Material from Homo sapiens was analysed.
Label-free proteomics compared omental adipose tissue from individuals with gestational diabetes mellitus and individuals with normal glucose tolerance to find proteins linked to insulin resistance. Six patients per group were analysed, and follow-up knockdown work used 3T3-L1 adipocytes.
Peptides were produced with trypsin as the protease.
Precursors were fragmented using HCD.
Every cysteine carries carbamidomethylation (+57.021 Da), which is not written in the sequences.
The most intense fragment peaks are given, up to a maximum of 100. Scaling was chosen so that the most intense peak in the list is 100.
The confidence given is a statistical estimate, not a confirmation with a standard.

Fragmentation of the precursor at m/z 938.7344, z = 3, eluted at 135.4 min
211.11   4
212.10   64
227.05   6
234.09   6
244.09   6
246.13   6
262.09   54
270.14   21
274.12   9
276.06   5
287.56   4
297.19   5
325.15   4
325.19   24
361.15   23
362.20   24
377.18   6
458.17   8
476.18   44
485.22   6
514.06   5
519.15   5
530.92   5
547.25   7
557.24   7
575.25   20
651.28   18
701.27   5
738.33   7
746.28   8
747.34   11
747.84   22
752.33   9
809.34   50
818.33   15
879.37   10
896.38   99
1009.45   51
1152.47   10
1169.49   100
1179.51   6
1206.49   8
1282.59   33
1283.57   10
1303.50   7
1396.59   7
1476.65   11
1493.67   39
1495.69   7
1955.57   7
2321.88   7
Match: TCVDVNECDLNPNICLSGTCENTK via the M+1 peak (90%)
Modified residues: only the fixed ones; Formula: C110H181N33O45S4; Monoisotopic mass: 2812.1772 Da; Matched intensity: 80%; Source protein: Fibrillin-1 (FBN1, P35555); Residues: 1277-1300; Organism: Homo sapiens; Precursor neutral mass: 2813.181 Da (M+1 peak)
Ion assignments: 362.20 (y3) | 246.13 (y4^2) | 651.28 (y5) | 809.34 (y7) | 896.38 (y8) | 1009.45 (y9) | 1169.49 (y10) | 1493.67 (y13) | 747.34 (y13^2) | 262.09 (b2) | 361.15 (b3) | 476.18 (b4) | 575.25 (b5) | 818.33 (b7) | 1152.47 (y10-NH3) | 1476.65 (y13-NH3) | 738.33 (y13-H2O^2) | 458.17 (b4-H2O) | 557.24 (b5-H2O) | 234.09 (a2) | 547.25 (a5) | 212.10 (int(NP)) | 244.09 (int(NE)) | 274.12 (int(IC)) | 276.06 (int(CD)) | 325.19 (int(LNP)) | 485.22 (int(PNIC)) | 519.15 (int(NECD)) | 747.84 (y13^2 isotope)